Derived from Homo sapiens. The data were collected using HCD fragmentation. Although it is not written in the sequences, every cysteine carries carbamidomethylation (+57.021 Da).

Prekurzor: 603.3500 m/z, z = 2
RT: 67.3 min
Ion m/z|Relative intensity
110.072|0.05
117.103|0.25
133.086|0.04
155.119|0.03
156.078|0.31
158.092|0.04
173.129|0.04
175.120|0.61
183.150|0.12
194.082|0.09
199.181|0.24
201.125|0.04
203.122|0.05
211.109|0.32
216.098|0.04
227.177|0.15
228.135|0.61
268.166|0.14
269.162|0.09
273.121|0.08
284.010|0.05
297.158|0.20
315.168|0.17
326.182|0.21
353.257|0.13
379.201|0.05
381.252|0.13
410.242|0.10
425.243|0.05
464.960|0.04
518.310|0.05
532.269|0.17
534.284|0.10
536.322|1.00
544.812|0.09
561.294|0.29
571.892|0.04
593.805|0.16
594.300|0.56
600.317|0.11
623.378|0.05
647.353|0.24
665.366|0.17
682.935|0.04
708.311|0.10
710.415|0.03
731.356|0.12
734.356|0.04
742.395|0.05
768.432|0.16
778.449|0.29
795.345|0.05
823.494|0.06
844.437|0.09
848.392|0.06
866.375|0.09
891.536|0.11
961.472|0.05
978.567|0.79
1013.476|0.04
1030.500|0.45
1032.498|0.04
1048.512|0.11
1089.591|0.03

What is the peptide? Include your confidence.
#1 VQSLLEPLGLH (almost certain, 99%)

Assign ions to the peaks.
156.078  y1
269.162  y2
326.182  y3
536.322  y5
665.366  y6
778.449  y7
891.536  y8
978.567  y9
228.135  b2
315.168  b3
647.353  y6-H2O
1089.591  y10-NH3
544.812  y10-H2O^2
211.109  b2-NH3
297.158  b3-H2O
410.242  b4-H2O
173.129  int. SL-CO
199.181  int. LL-CO
201.125  int. SL
216.098  int. QS
227.177  int. LL
268.166  int. PLG
381.252  int. PLGL
110.072  imm H

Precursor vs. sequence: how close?
The computed m/z is 603.3481; the error is therefore +3.2 ppm.

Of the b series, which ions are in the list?
b2 and b3.

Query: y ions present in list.
y1, y2, y3, y5, y6, y7, y8 and y9.

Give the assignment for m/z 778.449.
The signal at m/z 778.449 corresponds to y7, namely the last 7 residues (LEPLGLH), charge 1+.